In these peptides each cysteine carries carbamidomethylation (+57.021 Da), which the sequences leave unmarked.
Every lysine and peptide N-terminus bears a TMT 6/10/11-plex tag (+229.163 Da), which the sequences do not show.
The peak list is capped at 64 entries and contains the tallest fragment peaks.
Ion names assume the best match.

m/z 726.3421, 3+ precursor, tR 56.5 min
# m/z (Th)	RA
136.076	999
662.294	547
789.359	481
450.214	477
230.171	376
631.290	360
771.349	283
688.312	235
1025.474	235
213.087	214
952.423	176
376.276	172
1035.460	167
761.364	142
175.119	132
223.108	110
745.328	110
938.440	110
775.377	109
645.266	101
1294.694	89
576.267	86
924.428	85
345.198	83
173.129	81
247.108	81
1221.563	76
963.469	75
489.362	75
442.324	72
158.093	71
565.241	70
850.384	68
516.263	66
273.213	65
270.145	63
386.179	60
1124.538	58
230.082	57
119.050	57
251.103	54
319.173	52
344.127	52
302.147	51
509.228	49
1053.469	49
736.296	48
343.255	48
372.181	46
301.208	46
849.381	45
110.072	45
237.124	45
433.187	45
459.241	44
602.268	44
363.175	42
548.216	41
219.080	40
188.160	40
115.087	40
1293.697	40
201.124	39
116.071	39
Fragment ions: y1 +R 175.119; y3 +SG 319.173; y4 +M 450.214; y5 +D 565.241; y6 +P 662.294; y7 +L 775.377; y8 +Y 938.440; y9 +S 1025.474; y10 +V 1124.538; b1 +D 345.198; b2 +N 459.241; b3 +G 516.263; b4 +D 631.290; b5 +G 688.312; b6 +T 789.359; b7 +Y 952.423; b8 +T 1053.469; y1-NH3 158.093; y3-NH3 302.147; y4-NH3 433.187; y5-NH3 548.216; y6-NH3 645.266; b6-H2O 771.349; b8-H2O 1035.460; b10-H2O 1221.563; a6 761.364; a7 924.428; TV-CO internal 173.129; TV internal 201.124; PD internal 213.087; MS internal 219.080; SY-CO internal 223.108; SY internal 251.103; PDM internal 344.127; immonium Y 136.076; whole tag 230.171
Best hit: DNGDGTYTVSYLPDMSGR (0.99)
Modified residues: only the fixed ones
Monoisotopic mass: 2175.9946 Da
Precursor mass error: +4.6 ppm
Intensity explained: 78%
Backbone bonds with an ion: 16 of 17
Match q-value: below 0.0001
Source protein: Filamin-C (Flnc, Q8VHX6)
Taxon: Mus musculus
Residues whose order the peaks leave open: S16-G17

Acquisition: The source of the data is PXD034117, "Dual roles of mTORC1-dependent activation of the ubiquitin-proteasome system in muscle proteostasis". Sample species: Mus musculus. Sample conditions: material: skeletal muscle. The proteins had been digested by trypsin. What were the spectra measured on? Q Exactive HF.